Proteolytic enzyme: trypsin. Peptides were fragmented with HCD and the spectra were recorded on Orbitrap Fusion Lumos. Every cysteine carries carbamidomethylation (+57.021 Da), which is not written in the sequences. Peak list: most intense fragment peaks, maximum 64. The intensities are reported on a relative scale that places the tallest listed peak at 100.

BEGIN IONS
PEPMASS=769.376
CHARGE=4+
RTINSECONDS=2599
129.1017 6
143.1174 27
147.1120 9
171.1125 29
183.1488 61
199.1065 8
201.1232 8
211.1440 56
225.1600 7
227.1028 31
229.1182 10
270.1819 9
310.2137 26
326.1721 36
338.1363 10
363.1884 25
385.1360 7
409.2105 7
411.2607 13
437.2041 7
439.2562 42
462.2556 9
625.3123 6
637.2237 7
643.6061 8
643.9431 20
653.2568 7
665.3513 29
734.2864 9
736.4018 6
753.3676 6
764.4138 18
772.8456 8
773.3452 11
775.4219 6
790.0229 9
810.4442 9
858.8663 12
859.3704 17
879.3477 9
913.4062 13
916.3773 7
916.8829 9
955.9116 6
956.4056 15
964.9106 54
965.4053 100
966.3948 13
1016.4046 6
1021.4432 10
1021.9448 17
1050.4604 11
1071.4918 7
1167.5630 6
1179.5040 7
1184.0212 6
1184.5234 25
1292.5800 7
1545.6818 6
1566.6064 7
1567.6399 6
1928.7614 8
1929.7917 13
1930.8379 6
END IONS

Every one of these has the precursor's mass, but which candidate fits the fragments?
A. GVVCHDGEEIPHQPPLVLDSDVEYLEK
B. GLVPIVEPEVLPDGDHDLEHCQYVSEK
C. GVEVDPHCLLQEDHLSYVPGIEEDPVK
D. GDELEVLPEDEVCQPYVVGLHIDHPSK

(B)

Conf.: 0.99
Matched peaks: 965.4053 y16(2+) isotope; 964.9106 y16(2+); 439.2562 internal PIVE; 326.1721 internal VEP; 171.1125 b2; 665.3513 internal PIVEPE; 143.1174 a2; 310.2137 internal LVP; 363.1884 y3; 859.3704 y14(2+) isotope; 1021.9448 y17(2+) isotope; 956.4056 y16-NH3(2+); 913.4062 y7; 858.8663 y14(2+); 1050.4604 y8; 773.3452 y12(2+) isotope; 1021.4432 y17(2+); 270.1819 b3; 147.1120 y1; 462.2556 y4; 916.8829 y15(2+) isotope; 772.8456 y12(2+); 643.6061 y16(3+); 385.1360 internal PDGD; 637.2237 internal PDGDHD; 916.3773 y15(2+); 1292.5800 y10; 1179.5040 y9; 1184.0212 y20(2+); 129.1017 y1-H2O; 625.3123 y5; 955.9116 y16-H2O(2+); 753.3676 y6